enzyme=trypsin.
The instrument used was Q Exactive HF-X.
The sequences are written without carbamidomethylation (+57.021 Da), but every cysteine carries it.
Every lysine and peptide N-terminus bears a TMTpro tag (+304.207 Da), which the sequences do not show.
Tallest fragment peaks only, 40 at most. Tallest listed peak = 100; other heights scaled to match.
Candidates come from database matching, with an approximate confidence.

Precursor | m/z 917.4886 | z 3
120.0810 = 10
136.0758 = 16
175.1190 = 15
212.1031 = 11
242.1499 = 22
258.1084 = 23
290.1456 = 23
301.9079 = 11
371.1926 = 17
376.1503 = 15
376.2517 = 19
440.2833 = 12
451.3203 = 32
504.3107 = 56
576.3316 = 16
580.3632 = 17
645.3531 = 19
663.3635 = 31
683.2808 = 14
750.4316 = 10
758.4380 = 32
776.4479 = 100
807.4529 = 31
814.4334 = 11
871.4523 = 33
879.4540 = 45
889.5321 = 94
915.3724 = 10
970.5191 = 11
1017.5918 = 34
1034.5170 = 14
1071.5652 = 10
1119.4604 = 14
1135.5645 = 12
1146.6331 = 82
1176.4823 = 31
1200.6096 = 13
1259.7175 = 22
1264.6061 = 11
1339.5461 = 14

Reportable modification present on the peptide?
Yes, the following: oxidation on M17.

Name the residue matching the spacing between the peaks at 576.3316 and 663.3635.
Gap of 87.0319 observed, consistent with residue mass 87.0320 for serine (S).

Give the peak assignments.
451.3203 -> y1 +K, 580.3632 -> y2 +E, 814.4334 -> y4 +SM(+15.99), 871.4523 -> y5 +G, 1034.5170 -> y6 +Y, 1135.5645 -> y7 +T, 1264.6061 -> y8 +E, 576.3316 -> b3 +EAA, 663.3635 -> b4 +S, 776.4479 -> b5 +I, 889.5321 -> b6 +L, 1017.5918 -> b7 +Q, 1146.6331 -> b8 +E, 1259.7175 -> b9 +L, 750.4316 -> y4-CH4SO, 807.4529 -> y5-CH4SO, 970.5191 -> y6-CH4SO, 1071.5652 -> y7-CH4SO, 1200.6096 -> y8-CH4SO, 645.3531 -> b4-H2O, 758.4380 -> b5-H2O, 242.1499 -> int(LQ), 258.1084 -> int(QE), 371.1926 -> int(LQE), 136.0758 -> Y immonium

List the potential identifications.
1) EAASILQELQVETYGSM(+15.99)EK: firm

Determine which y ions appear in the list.
y1, y2, y4, y5, y6, y7 and y8.

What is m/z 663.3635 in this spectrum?
The ion b4 gives the peak at m/z 663.3635; it corresponds to the first 4 residues (EAAS), charge 1+.